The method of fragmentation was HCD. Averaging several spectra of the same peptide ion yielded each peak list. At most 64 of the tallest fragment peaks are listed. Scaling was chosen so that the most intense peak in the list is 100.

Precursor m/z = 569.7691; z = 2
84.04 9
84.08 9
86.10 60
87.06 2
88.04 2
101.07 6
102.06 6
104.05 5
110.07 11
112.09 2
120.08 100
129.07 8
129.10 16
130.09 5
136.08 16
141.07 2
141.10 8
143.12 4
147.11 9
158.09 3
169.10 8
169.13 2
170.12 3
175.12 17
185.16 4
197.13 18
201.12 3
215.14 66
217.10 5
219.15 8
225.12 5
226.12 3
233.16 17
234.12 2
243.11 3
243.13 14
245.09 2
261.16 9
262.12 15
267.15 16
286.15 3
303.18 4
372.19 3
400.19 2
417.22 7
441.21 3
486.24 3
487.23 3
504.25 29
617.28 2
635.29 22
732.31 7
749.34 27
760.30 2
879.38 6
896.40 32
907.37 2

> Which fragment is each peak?
| m/z | ion |
|---|---|
| 175.12 | y1 +R |
| 303.18 | y2 +Q |
| 417.22 | y3 +N |
| 749.34 | y6 +NMS |
| 896.40 | y7 +F |
| 243.13 | b2 +EI |
| 158.09 | y1-NH3 |
| 286.15 | y2-NH3 |
| 400.19 | y3-NH3 |
| 732.31 | y6-NH3 |
| 879.38 | y7-NH3 |
| 225.12 | b2-H2O |
| 372.19 | b3-H2O |
| 486.24 | b4-H2O |
| 617.28 | b5-H2O |
| 102.06 | a1 |
| 215.14 | a2 |
| 233.16 | int(IF-CO) |
| 234.12 | int(FN-CO) |
| 243.11 | int(NQ) |
| 261.16 | int(IF) |
| 262.12 | int(FN) |
| 84.04 | E-H2O immonium |
| 86.10 | L/I immonium |
| 87.06 | N immonium |
| 101.07 | Q immonium |
| 104.05 | M immonium |
| 112.09 | R-NH3 immonium |
| 120.08 | F immonium |

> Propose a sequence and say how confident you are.
EIFNMSNQR
Confidence: 0.99
Also possible: none

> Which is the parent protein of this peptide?
Flavohemoprotein (hmp, P24232), residues 41 to 49.